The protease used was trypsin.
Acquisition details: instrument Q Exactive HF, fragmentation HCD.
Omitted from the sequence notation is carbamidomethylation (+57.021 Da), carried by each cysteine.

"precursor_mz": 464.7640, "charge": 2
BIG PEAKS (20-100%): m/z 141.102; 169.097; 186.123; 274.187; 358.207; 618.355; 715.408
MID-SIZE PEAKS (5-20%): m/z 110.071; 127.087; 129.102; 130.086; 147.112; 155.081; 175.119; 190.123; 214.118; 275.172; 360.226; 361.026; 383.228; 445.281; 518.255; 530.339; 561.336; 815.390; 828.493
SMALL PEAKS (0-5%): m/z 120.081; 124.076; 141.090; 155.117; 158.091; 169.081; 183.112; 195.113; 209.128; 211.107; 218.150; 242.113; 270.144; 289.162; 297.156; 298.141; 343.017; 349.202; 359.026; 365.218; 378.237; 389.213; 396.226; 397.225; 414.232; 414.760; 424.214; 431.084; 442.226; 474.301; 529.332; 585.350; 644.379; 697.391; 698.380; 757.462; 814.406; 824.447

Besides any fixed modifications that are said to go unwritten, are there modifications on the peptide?
Nope.

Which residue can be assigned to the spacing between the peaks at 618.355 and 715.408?
A difference of 97.053 is observed; it matches proline (P), residue mass 97.053.

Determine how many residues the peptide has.
9 amino acid residues.

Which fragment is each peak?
[(127.087, "int. PG-CO"), (155.081, "int. PG"), (158.091, "y1-NH3"), (175.119, "y1"), (186.123, "a2"), (214.118, "b2"), (242.113, "int. PGS"), (274.187, "y2"), (349.202, "y7-H2O++"), (358.207, "y7++"), (442.226, "int. PGSSL"), (474.301, "y4"), (561.336, "y5"), (618.355, "y6"), (697.391, "y7-H2O"), (698.380, "y7-NH3"), (715.408, "y7")]

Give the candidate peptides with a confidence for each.
* NVPGSSLVR	0.99

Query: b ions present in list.
b2.

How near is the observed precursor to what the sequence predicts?
Referenced to the computed m/z of 464.7642, the error is -0.4 ppm.

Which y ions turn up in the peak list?
y1, y2, y4, y5, y6 and y7.